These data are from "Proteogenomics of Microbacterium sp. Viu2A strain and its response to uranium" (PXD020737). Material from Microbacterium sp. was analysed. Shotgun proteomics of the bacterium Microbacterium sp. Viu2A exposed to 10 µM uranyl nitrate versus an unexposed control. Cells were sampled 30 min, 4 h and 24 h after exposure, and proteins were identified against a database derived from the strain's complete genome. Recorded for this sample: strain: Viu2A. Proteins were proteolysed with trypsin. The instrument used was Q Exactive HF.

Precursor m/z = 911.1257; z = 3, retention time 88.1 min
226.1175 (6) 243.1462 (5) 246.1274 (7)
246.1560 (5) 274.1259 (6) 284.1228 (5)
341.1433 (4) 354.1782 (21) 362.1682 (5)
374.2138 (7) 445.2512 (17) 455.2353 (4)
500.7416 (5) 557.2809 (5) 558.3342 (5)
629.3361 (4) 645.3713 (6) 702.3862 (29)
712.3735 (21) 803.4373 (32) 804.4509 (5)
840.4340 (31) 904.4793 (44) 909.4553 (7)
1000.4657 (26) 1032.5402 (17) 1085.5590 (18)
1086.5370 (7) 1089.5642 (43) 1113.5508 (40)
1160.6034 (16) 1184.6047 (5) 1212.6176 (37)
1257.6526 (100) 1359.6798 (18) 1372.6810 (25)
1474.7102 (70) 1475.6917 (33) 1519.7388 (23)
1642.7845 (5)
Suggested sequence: NNDRVIQC(cam)IVFDPAGQTTGSLAGAAR
P(correct): 0.99
PTMs: carbamidomethylation on C8
Elemental formula: C114H187N37O39S
Calculated mass: 2730.3508 Da
Mass error: +1.6 ppm
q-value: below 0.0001
Source protein: Septum formation-related domain-containing protein (F6W70_09430, A0AAD3X7P6)
Stretches of unproven order: N1-I6, G23-A24, A25-R26
What each peak is:
246.16	y2
374.21	y4
445.25	y5
558.33	y6
645.37	y7
702.39	y8
803.44	y9
904.48	y10
1032.54	y11
1089.56	y12
1160.60	y13
1257.65	y14
629.34	y14(2+)
1372.68	y15
1519.74	y16
712.37	b6
840.43	b7
1000.47	b8
500.74	b8(2+)
1113.55	b9
557.28	b9(2+)
1212.62	b10
1359.68	b11
1474.71	b12
1642.78	b14
1085.56	a9
226.12	internal PAG
284.12	internal DPA
341.14	internal DPAG
354.18	internal PAGQ
362.17	internal VFD